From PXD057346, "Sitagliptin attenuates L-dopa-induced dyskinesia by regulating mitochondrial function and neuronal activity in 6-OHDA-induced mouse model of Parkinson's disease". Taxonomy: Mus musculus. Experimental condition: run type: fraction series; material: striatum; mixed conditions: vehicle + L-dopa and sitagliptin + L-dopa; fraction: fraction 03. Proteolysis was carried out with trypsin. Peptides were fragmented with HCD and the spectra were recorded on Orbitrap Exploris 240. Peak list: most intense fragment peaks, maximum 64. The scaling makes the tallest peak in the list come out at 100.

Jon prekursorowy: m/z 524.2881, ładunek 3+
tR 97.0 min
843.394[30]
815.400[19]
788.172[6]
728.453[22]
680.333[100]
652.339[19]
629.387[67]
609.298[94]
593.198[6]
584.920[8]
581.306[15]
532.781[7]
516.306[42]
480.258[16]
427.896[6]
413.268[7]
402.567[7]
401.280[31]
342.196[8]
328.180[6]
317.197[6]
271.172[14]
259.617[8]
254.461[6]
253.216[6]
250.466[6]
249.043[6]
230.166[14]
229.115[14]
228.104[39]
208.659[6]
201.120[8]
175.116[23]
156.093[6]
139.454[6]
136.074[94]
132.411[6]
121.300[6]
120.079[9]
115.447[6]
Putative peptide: (+229.16)-SYEAYVLN(+0.98)IIR
Match probability: 0.99
Elemental formula: C70[13C]4H116N15[15N]O21
Protein: Sodium/potassium-transporting ATPase subunit beta-1 (Atp1b1, P14094)
Species: Mus musculus
Assignments: imm Y 136.074, y1 175.116, internal-LN(+0.98)-CO 201.120, internal-LN(+0.98) 229.115, intact tag 230.166, y2-NH3 271.172, b1 317.197, internal-VLN(+0.98) 328.180, internal-LN(+0.98)I 342.196, y3 401.280, b2 480.258, y4 516.306, a3 581.306, b3 609.298, y5 629.387, a4 652.339, b4 680.333, y6 728.453, a5 815.400, b5 843.394